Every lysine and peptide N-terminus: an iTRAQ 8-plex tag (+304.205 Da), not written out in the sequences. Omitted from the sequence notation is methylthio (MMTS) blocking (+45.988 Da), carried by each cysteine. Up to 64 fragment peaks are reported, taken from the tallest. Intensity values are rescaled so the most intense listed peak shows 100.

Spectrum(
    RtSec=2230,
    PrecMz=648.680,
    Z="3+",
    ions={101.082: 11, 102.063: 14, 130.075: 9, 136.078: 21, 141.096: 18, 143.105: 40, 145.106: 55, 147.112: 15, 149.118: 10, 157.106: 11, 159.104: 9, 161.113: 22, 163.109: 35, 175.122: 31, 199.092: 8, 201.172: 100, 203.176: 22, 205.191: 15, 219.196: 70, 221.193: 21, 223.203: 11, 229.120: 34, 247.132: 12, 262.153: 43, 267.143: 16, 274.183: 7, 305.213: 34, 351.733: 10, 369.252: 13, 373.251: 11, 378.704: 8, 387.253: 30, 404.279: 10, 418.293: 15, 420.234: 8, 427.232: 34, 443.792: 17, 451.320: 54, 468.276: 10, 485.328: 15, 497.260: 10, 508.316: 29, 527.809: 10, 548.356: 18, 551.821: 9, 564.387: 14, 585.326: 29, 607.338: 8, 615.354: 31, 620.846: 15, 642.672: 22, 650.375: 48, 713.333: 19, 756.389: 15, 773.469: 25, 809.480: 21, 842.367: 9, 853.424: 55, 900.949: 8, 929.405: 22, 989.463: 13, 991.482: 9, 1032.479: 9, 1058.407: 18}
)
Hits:
* RGLAAIESESENAHR (99%)
Modifications: only the fixed ones | Formula: C73[13C]7H134N27[15N]O28 | Calculated mass: 1943.0128 Da | Explained intensity: 18% | Backbone bonds with an ion: 8 of 14 | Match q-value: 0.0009 | Order not shown by the fragments: R1-A4, S10-E11, N12-H14
Assignments:
175.122,y1
497.260,y4
713.333,y6
842.367,y7
929.405,y8
351.733,b4++
387.253,b5++
443.792,b6++
508.316,b7++
551.821,b8++
607.338,b9-H2O++
642.672,precursor-H2O+++
305.213,intact tag

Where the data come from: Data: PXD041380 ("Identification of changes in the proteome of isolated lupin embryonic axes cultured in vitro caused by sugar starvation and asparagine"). Species listed for the study: Lupinus albus and Lupinus mutabilis. Experimental condition: material: embryonic axes; time: 96 h in vitro culture; medium: Heller medium. Enzyme used for proteolysis: trypsin. Instrument for these spectra: Q Exactive.